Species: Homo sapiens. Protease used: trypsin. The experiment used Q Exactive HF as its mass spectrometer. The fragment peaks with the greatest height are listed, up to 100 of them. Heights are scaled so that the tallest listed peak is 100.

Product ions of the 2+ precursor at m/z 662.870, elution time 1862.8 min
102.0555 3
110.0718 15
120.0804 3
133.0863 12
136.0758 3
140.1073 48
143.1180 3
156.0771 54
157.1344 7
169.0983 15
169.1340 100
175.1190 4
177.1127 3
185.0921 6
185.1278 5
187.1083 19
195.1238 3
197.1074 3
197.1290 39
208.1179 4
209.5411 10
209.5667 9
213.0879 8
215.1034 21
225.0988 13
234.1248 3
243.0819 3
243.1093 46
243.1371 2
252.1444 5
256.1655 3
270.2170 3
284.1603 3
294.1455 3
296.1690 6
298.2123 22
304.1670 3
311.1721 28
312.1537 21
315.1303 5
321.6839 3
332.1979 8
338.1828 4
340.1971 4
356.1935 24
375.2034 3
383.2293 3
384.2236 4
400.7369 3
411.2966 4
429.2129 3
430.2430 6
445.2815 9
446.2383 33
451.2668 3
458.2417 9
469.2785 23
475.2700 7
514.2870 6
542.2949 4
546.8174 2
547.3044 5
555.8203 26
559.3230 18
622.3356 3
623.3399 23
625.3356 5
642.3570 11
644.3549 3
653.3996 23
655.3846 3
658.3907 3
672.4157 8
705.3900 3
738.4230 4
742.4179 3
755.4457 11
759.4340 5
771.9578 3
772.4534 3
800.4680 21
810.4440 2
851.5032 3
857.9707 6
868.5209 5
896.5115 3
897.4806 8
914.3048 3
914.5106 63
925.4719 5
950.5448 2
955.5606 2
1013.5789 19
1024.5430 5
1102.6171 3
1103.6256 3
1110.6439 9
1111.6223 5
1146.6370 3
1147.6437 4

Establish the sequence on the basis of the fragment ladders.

Precursor (2+) at m/z 662.870: neutral mass 1323.725 Da.

y series read C-terminus first; origin at water plus a proton (19.018):
y1 156.0771: +137.0593 = H
y2 243.1093: +87.0322 = S
y3 356.1935: +113.0842 = L/I
y4 469.2785: +113.0850 = L/I
y(n) 653.3996: +184.1211 = possibly A + L/I (order not shown)
y(n) 800.4680: +147.0684 = F
y(n) 914.5106: +114.0426 = N
y(n) 1013.5789: +99.0683 = V
Step from the final y ion to the whole peptide (MH+): 311.15 = a stretch that the mass alone does not identify

b ions: N-terminus first, starting mass one proton (1.007):
b2 215.1034: +214.0961 = possibly D + V (order not shown)
b3 312.1537: +97.0503 = P

Partial sequence: [214.0961 Da]PVNF[184.1211 Da]LLSH. Any L could be I.

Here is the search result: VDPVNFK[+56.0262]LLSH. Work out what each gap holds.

214.0961 Da is VD, whose residues add up to 214.095.
184.1211 Da is K[+56.0262], whose residues add up to 184.121.
Peptide mass: 1323.719 Da (calculated).

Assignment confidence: fairly confident
Matched peaks: 110.0718 is immonium H | 120.0804 is immonium F | 156.0771 is y1 | 169.1340 is internal PV-CO | 185.0921 is internal DP-CO | 187.1083 is a2 | 197.1290 is internal PV | 213.0879 is internal DP | 215.1034 is b2 | 225.0988 is y2-H2O | 243.1093 is y2 | 270.2170 is internal K[+56.0262]L-CO | 284.1603 is a3 | 294.1455 is b3-H2O | 298.2123 is internal K[+56.0262]L | 311.1721 is internal PVN | 312.1537 is b3 | 332.1979 is internal FK[+56.0262] | 338.1828 is y3-H2O | 356.1935 is y3 | 400.7369 is y6 2+ | 411.2966 is internal K[+56.0262]LL | 445.2815 is internal FK[+56.0262]L | 446.2383 is internal NFK[+56.0262] | 451.2668 is y4-H2O | 458.2417 is internal PVNF | 469.2785 is y4 | 546.8174 is y9-H2O 2+ | 547.3044 is y9-NH3 2+ | 555.8203 is y9 2+ | 559.3230 is internal NFK[+56.0262]L | 653.3996 is y5 | 755.4457 is internal PVNFK[+56.0262]L | 800.4680 is y6 | 897.4806 is y7-NH3 | 914.5106 is y7 | 1013.5789 is y8